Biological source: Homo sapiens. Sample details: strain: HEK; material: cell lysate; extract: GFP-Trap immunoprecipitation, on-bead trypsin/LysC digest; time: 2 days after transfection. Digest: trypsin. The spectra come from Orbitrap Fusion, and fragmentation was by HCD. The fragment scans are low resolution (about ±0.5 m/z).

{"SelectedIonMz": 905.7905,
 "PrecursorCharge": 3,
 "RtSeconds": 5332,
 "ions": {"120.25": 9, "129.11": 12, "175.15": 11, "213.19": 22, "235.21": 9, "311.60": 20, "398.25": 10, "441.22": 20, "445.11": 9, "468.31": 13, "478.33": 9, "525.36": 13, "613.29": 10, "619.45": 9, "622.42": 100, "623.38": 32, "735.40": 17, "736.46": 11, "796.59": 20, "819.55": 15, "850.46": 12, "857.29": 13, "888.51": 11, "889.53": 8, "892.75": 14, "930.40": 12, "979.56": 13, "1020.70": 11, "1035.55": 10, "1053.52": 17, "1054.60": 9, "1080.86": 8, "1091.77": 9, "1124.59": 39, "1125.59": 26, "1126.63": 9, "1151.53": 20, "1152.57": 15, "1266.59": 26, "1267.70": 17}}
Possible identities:
#1 KYVDLTVSFAPDIDGDEDLPGPPVR (99%)
Mods: none; Molecular formula: C122H187N29O41; Calculated monoisotopic mass: 2714.3439 Da; Precursor error: +2.1 ppm; Intensity explained: 65%; Bonds covered: 13 of 24; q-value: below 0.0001; Protein's organism: Homo sapiens; Observed mass: 2714.350 Da
Peak identities:
175.15 → y1
311.60 → y6(2+)
468.31 → y4
525.36 → y5
619.45 → b5
622.42 → y6
623.38 → y6+i
735.40 → y7
796.59 → y15(2+)
819.55 → b7
850.46 → y8
888.51 → b8-H2O
979.56 → y9
1035.55 → b9-H2O
1053.52 → b9
1054.60 → b9+i
1124.59 → b10 or b21(2+)
1151.53 → y11
1152.57 → y11+i
1266.59 → y12
1267.70 → y12+i